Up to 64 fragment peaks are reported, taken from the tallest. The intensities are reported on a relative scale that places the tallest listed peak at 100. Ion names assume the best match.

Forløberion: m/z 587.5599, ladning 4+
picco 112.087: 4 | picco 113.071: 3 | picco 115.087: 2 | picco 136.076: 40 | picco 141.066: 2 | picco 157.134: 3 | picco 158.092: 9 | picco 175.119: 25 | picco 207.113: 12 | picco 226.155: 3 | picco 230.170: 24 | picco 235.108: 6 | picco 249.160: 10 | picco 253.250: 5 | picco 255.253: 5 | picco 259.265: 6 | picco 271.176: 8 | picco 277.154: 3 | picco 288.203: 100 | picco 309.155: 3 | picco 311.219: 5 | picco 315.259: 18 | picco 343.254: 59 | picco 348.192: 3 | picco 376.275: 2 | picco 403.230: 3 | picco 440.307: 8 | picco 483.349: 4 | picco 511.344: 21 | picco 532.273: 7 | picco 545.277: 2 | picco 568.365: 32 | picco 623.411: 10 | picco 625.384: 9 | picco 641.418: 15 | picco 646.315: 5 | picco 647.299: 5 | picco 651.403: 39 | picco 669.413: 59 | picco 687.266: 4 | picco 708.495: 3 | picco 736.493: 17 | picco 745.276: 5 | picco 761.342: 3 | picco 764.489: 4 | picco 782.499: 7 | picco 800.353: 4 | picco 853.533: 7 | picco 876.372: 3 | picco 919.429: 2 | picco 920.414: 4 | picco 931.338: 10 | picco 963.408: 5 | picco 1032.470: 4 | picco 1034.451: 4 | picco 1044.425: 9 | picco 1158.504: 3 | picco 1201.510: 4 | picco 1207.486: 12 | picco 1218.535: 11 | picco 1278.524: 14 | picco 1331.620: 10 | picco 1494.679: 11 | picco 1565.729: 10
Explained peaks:
y1 175.119
y2 288.203
y3 403.230
y4 532.273
y5 646.315
y6 761.342
y7 876.372
y8 1032.470
y10 1218.535
y11 1331.620
y12 1494.679
y13 1565.729
b1 343.254
b2 440.307
b3 511.344
b4 568.365
b5 669.413
b6 782.499
b7 853.533
y1-NH3 158.092
y2-NH3 271.176
y10-NH3 1201.510
b5-H2O 651.403
b6-H2O 764.489
a1 315.259
a3 483.349
a5 641.418
int(AY-CO) 207.113
int(AY) 235.108
int(YL-CO) 249.160
int(YL) 277.154
int(IAY) 348.192
imm. R-NH3 112.087
imm. Y 136.076
intact tag 230.170
Assignment: (tmt)-LPAGTIAYLAN(deam)RDDNEDLR (highly likely)
Modifications: a TMT 6/10/11-plex tag on the N-terminus and deamidation on N11; Formula: C98[13C]4H164N27[15N]O35; Calculated monoisotopic mass: 2346.2018 Da; Precursor error: +3.7 ppm; Bond coverage: 17 of 18; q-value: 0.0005; Observed mass: 2346.210 Da

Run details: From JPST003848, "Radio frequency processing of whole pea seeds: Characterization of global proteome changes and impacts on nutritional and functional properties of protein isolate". The origin of the sample is Lathyrus oleraceus subsp. oleraceus. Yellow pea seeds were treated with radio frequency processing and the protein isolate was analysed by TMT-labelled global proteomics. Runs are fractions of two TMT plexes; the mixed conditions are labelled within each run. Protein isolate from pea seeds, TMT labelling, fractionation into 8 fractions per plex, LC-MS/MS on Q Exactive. The enzyme used for digestion was trypsin. These spectra were measured on Q Exactive.